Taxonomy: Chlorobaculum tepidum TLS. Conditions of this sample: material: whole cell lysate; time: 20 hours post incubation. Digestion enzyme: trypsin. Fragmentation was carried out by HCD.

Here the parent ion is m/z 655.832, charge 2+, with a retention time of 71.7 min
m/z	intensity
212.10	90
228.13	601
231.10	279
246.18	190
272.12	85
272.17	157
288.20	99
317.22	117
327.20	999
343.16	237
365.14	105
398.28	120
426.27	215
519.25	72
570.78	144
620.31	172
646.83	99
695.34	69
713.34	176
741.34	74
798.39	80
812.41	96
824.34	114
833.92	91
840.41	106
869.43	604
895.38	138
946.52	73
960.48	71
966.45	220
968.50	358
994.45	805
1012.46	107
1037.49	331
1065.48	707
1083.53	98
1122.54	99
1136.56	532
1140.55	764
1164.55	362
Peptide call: AVGDVGVSASEAVK with a sodium ion in place of a proton (+21.982 Da); the site is not settled 90%
Protein's organism: Chlorobaculum tepidum
Labelled peaks: 228.13 is b_3; 246.18 is y_2; 272.12 is int. VGD; 317.22 is y_3; 343.16 is b_4; 570.78 is y_12^2; 620.31 is y_13^2; 646.83 is p-H2O^2; 695.34 is y_7-H2O; 713.34 is y_7; 812.41 is y_8; 869.43 is y_9; 966.45 is a_11; 968.50 is y_10; 994.45 is b_11; 1037.49 is a_12; 1065.48 is b_12; 1083.53 is y_11; 1122.54 is y_12-H2O; 1136.56 is a_13; 1140.55 is y_12; 1164.55 is b_13